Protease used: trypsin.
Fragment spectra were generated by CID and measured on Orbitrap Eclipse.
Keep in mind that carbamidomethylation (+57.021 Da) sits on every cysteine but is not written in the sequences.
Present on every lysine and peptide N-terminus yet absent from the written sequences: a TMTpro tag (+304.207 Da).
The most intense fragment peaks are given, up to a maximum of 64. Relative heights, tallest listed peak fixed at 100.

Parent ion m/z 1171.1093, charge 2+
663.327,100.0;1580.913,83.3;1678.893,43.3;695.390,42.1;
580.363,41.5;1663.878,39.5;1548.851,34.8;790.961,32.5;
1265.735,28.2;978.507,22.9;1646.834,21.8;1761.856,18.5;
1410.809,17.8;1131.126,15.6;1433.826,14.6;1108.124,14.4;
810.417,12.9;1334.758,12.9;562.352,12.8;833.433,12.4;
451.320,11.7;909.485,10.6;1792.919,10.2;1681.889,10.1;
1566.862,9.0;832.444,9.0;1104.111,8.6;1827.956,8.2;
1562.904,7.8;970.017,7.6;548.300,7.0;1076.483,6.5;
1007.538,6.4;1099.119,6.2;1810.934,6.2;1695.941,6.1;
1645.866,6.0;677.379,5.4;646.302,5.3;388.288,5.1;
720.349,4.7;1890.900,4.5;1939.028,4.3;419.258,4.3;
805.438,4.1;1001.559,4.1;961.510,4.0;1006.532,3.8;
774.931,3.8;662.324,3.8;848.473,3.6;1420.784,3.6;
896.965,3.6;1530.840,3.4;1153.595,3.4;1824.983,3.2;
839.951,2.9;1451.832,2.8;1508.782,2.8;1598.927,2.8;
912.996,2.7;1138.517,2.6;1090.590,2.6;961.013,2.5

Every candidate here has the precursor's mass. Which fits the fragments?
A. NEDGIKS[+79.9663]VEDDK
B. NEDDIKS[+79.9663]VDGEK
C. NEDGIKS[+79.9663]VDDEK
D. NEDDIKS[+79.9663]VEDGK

NEDGIKS[+79.9663]VDDEK (C). Match counts for b and y ions: 14 for A, 9 for B, 18 for C and 7 for D.

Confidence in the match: very high
Identified fragments:
419.258: b1
451.320: y1
548.300: b2
562.352: y2-H2O
580.363: y2
646.302: b3-NH3
663.327: b3
677.379: y3-H2O
695.390: y3
720.349: b4
774.931: b9-H3PO4++
790.961: y9-H3PO4++
805.438: a5
810.417: y4
832.444: b10-H3PO4++
833.433: b5
839.951: y9++
848.473: y10-H3PO4++
896.965: b11-H3PO4++
909.485: y5
912.996: y11-H3PO4++
978.507: y6-H3PO4
1076.483: y6
1265.735: b6
1334.758: b7-H3PO4
1410.809: y7-H3PO4
1433.826: b8-H3PO4
1508.782: y7
1548.851: b9-H3PO4
1580.913: y9-H3PO4
1646.834: b9
1663.878: b10-H3PO4
1678.893: y9
1695.941: y10-H3PO4
1761.856: b10
1792.919: b11-H3PO4
1824.983: y11-H3PO4
1890.900: b11